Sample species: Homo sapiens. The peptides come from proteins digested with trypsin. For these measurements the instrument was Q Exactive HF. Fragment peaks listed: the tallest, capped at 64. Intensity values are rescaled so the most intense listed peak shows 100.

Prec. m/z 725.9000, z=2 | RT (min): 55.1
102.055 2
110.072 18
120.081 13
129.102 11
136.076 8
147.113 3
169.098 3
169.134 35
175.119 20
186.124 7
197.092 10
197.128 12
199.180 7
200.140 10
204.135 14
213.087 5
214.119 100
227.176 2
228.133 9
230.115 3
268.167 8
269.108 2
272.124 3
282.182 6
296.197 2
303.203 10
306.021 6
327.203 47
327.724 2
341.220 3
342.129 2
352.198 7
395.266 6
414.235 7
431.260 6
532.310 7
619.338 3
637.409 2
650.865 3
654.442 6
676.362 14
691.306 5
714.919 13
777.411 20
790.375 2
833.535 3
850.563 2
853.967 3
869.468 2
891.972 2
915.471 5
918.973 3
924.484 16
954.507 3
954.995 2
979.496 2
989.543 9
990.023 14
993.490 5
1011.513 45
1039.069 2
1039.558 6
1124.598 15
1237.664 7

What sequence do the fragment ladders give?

The precursor appears at m/z 725.9000 with charge 2+; its neutral mass is 1449.785 Da.

For the y series, read from the C-terminus and start from water plus a proton (19.018):
y1 147.113: +128.095 = K
y2 204.135: +57.022 = G
y3 303.203: +99.068 = V
y4 431.260: +128.057 = Q
y5 532.310: +101.050 = T
y6 619.338: +87.028 = S
y7 676.362: +57.024 = G
y8 777.411: +101.049 = T
y9 924.484: +147.073 = F
y10 1011.513: +87.029 = S
y11 1124.598: +113.085 = L/I
Gap between the last y ion and the whole peptide (MH+): 326.19 = a stretch of undetermined residues

b fragments, read from the N-terminus, starting with one proton (1.007):
b2 214.119: +213.112 = perhaps G + R, or N + V (order unknown)
b3 327.203: +113.084 = L/I

Reading, N- to C-terminus: <213.112>LLSFTGSTQVGK (unresolved stretches are given as masses). Leu and Ile weigh the same, so both are written L.

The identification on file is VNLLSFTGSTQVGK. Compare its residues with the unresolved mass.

213.112 Da is VN, whose residues add up to 213.111.
The whole peptide comes to 1449.783 Da, against 1449.785 measured.

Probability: 0.99
Fragment assignments:
mz,ion
120.081,imm. F
129.102,y1-H2O
147.113,y1
186.124,a2
197.092,b2-NH3
199.180,internal LL-CO
200.140,internal NL-CO
204.135,y2
214.119,b2
227.176,internal LL
228.133,internal NL
230.115,internal TQ
303.203,y3
327.203,b3
341.220,internal NLL
414.235,y4-NH3
431.260,y4
532.310,y5
619.338,y6
676.362,y7
777.411,y8
924.484,y9
1011.513,y10
1124.598,y11